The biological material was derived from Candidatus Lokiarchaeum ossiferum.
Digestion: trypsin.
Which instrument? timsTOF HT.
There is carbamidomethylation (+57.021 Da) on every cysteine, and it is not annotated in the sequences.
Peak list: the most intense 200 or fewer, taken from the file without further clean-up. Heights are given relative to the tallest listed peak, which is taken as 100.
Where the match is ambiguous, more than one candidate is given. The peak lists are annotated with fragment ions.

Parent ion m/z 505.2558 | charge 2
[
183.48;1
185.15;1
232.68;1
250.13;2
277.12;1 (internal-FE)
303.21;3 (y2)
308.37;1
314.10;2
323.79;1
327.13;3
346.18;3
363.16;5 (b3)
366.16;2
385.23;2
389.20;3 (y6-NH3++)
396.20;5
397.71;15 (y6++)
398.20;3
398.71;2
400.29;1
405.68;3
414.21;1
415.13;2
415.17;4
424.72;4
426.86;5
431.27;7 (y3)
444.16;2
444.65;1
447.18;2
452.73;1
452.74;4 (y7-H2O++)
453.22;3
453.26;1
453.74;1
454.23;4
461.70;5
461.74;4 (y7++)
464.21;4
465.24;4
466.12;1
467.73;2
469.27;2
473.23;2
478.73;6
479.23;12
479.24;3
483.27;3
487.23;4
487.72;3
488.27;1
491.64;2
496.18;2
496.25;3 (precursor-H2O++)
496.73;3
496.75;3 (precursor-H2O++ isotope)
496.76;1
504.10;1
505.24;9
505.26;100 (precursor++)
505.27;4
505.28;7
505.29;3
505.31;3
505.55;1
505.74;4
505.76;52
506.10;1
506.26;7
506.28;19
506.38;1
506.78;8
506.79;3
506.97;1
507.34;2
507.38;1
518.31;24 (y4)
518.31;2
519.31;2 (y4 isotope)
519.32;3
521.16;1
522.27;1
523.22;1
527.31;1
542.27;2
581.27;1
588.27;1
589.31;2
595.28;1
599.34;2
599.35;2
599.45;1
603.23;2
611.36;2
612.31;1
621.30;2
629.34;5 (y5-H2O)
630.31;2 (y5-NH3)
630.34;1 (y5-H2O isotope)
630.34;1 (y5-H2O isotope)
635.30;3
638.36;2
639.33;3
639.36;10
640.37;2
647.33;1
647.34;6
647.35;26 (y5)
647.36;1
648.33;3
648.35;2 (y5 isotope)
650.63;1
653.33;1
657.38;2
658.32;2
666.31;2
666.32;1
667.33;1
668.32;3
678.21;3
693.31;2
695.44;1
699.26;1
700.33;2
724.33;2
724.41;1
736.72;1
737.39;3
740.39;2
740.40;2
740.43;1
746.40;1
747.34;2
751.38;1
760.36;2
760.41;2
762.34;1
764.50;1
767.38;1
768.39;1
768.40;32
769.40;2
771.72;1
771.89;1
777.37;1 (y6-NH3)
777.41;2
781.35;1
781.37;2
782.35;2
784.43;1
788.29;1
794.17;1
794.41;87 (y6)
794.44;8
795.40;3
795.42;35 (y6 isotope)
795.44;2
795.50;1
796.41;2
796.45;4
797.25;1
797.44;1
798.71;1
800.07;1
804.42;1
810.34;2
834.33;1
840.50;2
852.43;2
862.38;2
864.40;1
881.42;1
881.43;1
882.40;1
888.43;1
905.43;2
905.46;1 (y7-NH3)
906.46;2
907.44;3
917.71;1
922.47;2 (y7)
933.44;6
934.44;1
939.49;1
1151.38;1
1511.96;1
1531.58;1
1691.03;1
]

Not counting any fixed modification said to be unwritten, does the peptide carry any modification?
No.

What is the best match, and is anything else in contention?
1) SQFESQRK, 99%

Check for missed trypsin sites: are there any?
1 found, after R7.